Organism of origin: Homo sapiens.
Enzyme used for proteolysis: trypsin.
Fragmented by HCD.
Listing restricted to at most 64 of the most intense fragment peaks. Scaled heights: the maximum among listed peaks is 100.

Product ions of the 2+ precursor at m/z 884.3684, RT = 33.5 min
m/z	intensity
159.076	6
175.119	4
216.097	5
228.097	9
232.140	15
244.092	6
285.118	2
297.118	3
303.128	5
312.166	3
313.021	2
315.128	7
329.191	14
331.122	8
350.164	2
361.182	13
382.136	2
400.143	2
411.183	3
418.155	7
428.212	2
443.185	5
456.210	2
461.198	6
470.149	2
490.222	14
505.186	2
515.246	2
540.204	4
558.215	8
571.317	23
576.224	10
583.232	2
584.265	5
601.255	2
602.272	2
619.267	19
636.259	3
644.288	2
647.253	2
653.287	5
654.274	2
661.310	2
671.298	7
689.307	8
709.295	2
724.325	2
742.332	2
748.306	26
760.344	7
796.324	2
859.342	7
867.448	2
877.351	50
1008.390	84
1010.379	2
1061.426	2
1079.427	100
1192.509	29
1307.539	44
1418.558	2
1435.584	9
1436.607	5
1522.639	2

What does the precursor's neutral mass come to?
The neutral mass is 1766.722 Da, from (m/z − 1.00728) × 2.

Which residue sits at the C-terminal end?
Arginine [R].

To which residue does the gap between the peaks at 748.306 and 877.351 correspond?
The separation is 129.045, consistent with glutamate (E) at residue mass 129.043.

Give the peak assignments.
y(1) +R at 175.119, y(2) +G at 232.140, y(3) +E at 361.182, y(4) +E at 490.222, y(5) +E at 619.267, y(6) +E at 748.306, y(7) +E at 877.351, y(8) +M at 1008.390, y(9) +A at 1079.427, y(10) +L at 1192.509, y(11) +D at 1307.539, y(11)²⁺ at 654.274, y(12) +Q at 1435.584, y(13) +S at 1522.639, b(2) +AS at 159.076, b(5) +SSQ at 461.198, b(6) +D at 576.224, b(7) +L at 689.307, b(8) +A at 760.344, y(5)-H2O at 601.255, y(7)-H2O at 859.342, y(9)-H2O at 1061.426, y(12)-NH3 at 1418.558, y(12)-H2O²⁺ at 709.295, y(14)-H2O²⁺ at 796.324, b(3)-H2O at 228.097, b(4)-H2O at 315.128, b(5)-H2O at 443.185, b(6)-H2O at 558.215, b(7)-H2O at 671.298, b(8)-H2O at 742.332, a(7) at 661.310, int SQ at 216.097, int QD at 244.092, int SSQ-H2O at 285.118, int SSQ at 303.128, int SQD at 331.122, int SSQD at 418.155, int QDLA at 428.212

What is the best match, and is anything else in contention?
- ASSSQDLAMEEEEEGR	99%

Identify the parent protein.
Period circadian protein homolog 1 (PER1, O15534), residues 1260 to 1275.